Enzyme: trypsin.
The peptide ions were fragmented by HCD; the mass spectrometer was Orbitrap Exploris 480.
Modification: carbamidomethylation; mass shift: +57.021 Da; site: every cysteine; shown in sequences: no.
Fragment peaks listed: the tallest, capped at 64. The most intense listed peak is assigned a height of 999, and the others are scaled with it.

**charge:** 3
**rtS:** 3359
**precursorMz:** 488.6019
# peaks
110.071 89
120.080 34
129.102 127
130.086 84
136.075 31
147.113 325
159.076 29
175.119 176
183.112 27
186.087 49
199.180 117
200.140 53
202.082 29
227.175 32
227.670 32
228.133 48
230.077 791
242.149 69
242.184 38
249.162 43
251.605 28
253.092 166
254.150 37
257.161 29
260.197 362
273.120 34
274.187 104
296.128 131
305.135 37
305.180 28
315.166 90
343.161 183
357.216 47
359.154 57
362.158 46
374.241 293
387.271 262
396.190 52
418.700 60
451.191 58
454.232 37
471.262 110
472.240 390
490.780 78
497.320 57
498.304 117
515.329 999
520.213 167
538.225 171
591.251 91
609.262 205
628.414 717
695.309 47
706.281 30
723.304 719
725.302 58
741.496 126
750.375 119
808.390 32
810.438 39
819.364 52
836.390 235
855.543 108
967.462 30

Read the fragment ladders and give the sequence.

Taking the precursor at m/z 488.6019 with its charge of 3+, we get a neutral mass of 1462.784 Da.

Reading from the C-terminal end, the y series starts at water plus a proton (19.018):
y1 175.119: +156.101 = R
y2 274.187: +99.068 = V
y3 387.271: +113.084 = L/I
y4 515.329: +128.058 = Q
y5 628.414: +113.085 = L/I
y6 741.496: +113.082 = L/I
y7 855.543: +114.047 = N
Gap from the last y ion to MH+: 608.25 = unidentified residues

Take a proton (1.007) as the start and read the b series from the N-terminus:
b2 253.092: +252.085 = a gap, perhaps D + H
b4 451.191: +198.099 = a gap, perhaps P + T
b5 538.225: +87.034 = S
b6 609.262: +71.037 = A
b7 723.304: +114.042 = N
b8 836.390: +113.086 = L/I

From these steps alone: {252.085}{198.099}SANLLQLVR. Each L may be isoleucine.

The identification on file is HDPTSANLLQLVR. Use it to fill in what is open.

252.085 Da is HD, whose residues add up to 252.086.
198.099 Da is PT, whose residues add up to 198.100.
Calculated mass 1462.789 Da; observed 1462.784 Da.

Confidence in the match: 0.99
Annotated peaks: 515.329 is y4, 723.304 is b7, 628.414 is y5, 387.271 is y3, 836.390 is b8, 609.262 is b6, 175.119 is y1, 538.225 is b5, 520.213 is b5-H2O, 253.092 is b2, 296.128 is b6-H2O 2+, 741.496 is y6, 498.304 is y4-NH3, 199.180 is int(LL-CO), 855.543 is y7, 274.187 is y2, 591.251 is b6-H2O, 110.071 is H immonium, 242.149 is int(LQ), 418.700 is b8 2+, 451.191 is b4, 497.320 is y4-H2O, 200.140 is int(NL-CO), 819.364 is b8-NH3, 186.087 is int(AN), 228.133 is int(NL), 695.309 is a7, 362.158 is b7 2+, 305.135 is b6 2+, 273.120 is int(SAN), 808.390 is a8, 227.175 is int(LL), 706.281 is b7-NH3, 159.076 is int(SA), 257.161 is y2-NH3